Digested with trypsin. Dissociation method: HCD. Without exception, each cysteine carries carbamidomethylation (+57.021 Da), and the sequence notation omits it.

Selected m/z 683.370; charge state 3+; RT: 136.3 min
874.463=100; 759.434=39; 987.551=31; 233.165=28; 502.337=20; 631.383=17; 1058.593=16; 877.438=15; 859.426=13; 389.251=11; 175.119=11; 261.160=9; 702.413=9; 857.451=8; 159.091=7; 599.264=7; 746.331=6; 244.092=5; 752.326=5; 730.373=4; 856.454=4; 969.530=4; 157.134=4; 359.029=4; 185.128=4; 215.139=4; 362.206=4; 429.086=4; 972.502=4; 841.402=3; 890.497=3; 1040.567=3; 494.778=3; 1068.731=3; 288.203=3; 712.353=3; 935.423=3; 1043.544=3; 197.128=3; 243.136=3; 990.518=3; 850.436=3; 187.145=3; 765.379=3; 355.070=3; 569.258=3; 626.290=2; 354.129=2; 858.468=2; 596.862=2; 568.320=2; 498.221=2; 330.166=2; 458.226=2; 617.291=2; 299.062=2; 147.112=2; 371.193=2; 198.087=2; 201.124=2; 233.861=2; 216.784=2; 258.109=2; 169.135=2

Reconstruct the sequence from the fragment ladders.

The precursor is at m/z 683.370, its charge is 3+, and its neutral mass is 2047.088 Da.

y series read C-terminus first; origin at water plus a proton (19.018):
y1 175.119: +156.101 = R
y2 288.203: +113.084 = L/I
y3 389.251: +101.048 = T
y4 502.337: +113.086 = L/I
y5 631.383: +129.046 = E
y6 702.413: +71.030 = A
y7 759.434: +57.021 = G
y8 874.463: +115.029 = a mass that would fit D
y9 987.551: +113.088 = L/I
y10 1058.593: +71.042 = A
Gap between the last y ion and the whole peptide (MH+): 989.50 = a stretch of undetermined residues

Stepping through the b ions from the N-terminus, beginning from a proton (1.007):
b2 261.160: +260.153 = perhaps F + L/I (order unknown)
b3 362.206: +101.046 = T
b 877.438: +515.232 = a stretch of undetermined residues
b 990.518: +113.080 = L/I

These singly charged ions give only part of the sequence: <260.153>T<515.232>LAL<115.029>GAELTLR. L = Leu or Ile.

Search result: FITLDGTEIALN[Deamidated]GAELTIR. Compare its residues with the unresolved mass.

FI accounts for the 260.153 gap (calc. 260.152).
LDGTE accounts for the 515.232 gap (calc. 515.223).
N[Deamidated] accounts for the 115.029 gap (calc. 115.027).
The whole peptide comes to 2047.084 Da, against 2047.088 measured.

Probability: 0.99
Matched peaks: 175.119 y1 +R, 288.203 y2 +I, 389.251 y3 +T, 502.337 y4 +L, 631.383 y5 +E, 702.413 y6 +A, 759.434 y7 +G, 874.463 y8 +N[Deamidated], 987.551 y9 +L, 1058.593 y10 +A, 261.160 b2 +FI, 362.206 b3 +T, 877.438 b8, 990.518 b9 +I, 856.454 y8-H2O, 857.451 y8-NH3, 969.530 y9-H2O, 1040.567 y10-H2O, 730.373 b7-H2O, 859.426 b8-H2O, 972.502 b9-H2O, 1043.544 b10-H2O, 233.165 a2, 157.134 internal IA-CO, 185.128 internal IA, 187.145 internal IT-CO, 197.128 internal IT-H2O, 215.139 internal IT, 243.136 internal EI, 244.092 internal N[Deamidated]GA, 258.109 internal GAE, 330.166 internal TLD, 371.193 internal GAEL